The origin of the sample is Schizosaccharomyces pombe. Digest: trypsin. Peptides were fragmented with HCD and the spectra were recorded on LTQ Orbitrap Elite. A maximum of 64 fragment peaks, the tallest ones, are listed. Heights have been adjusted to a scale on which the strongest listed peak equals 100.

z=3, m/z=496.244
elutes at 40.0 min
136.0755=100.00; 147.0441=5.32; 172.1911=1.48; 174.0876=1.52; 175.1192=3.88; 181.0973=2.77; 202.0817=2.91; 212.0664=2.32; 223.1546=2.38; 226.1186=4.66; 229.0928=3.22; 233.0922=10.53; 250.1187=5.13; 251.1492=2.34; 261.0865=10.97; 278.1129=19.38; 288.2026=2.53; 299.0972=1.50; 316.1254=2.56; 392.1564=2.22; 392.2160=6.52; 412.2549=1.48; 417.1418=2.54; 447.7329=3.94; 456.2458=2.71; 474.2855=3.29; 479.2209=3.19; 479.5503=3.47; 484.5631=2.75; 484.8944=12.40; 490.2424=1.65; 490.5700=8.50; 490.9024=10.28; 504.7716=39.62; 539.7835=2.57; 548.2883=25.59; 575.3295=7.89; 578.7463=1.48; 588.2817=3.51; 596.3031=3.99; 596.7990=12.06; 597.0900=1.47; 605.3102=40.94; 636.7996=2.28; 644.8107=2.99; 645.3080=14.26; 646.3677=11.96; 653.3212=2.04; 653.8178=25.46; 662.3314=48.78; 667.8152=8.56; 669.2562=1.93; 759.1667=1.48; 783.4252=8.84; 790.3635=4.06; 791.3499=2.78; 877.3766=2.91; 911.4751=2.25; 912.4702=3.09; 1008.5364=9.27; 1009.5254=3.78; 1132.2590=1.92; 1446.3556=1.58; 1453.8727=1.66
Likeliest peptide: YNNSPQHATWLR (confident)
PTMs: none
Monoisotopic mass: 1485.7113 Da
Share of listed intensity explained: 78%
Backbone bonds with an ion: 11 of 11
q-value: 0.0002
Protein match: Large ribosomal subunit protein eL15B (rpl1502, Q9US22)
Species: Schizosaccharomyces pombe
Observed mass: 1485.710 Da
Stretches of unproven order: none
Ion assignments: 136.08 (imm. Y); 174.09 (internal NS-CO); 175.12 (y1); 202.08 (internal NS); 226.12 (internal PQ); 229.09 (internal NN); 250.12 (a2); 261.09 (b2-NH3); 278.11 (b2); 288.20 (y2); 316.13 (internal NNS); 392.16 (b3); 392.22 (y6++); 447.73 (y7-NH3++); 456.25 (y7++); 474.29 (y3); 490.24 (parent-H2O+++); 490.57 (parent-NH3+++); 490.90 (parent-NH3+++ M+1); 504.77 (y8++); 548.29 (y9++); 575.33 (y4); 596.30 (y10-H2O++); 596.80 (y10-NH3++); 605.31 (y10++); 646.37 (y5); 653.32 (y11-H2O++); 653.82 (y11-NH3++); 662.33 (y11++); 783.43 (y6); 1008.54 (y8)